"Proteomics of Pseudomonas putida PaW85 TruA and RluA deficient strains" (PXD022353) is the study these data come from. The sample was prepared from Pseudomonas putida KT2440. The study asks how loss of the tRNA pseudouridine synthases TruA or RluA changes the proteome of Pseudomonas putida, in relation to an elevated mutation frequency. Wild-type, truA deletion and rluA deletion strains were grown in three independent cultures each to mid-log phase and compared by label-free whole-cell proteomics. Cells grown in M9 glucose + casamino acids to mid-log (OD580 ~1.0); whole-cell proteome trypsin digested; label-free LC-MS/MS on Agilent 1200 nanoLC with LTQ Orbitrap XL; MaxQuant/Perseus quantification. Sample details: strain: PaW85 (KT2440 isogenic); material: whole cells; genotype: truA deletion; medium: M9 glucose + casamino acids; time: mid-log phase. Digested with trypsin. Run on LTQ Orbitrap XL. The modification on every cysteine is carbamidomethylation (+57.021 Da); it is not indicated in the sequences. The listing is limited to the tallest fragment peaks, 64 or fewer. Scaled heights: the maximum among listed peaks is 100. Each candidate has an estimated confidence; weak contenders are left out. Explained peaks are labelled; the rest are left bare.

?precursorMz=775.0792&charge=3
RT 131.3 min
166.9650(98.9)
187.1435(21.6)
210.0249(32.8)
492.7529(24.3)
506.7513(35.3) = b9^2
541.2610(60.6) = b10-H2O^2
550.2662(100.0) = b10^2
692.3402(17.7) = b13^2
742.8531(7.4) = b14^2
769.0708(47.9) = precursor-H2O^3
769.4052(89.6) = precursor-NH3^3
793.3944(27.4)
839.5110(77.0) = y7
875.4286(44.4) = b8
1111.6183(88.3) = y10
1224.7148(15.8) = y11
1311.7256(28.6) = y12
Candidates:
#1 SRIFADNAHSIGNTPLVQINR (0.90)
Mods: none
Calculated monoisotopic mass: 2322.2193 Da
Precursor error: -1.5 ppm
Matched intensity: 75%
Bonds covered: 6 of 20
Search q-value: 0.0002
Taxon: Pseudomonas putida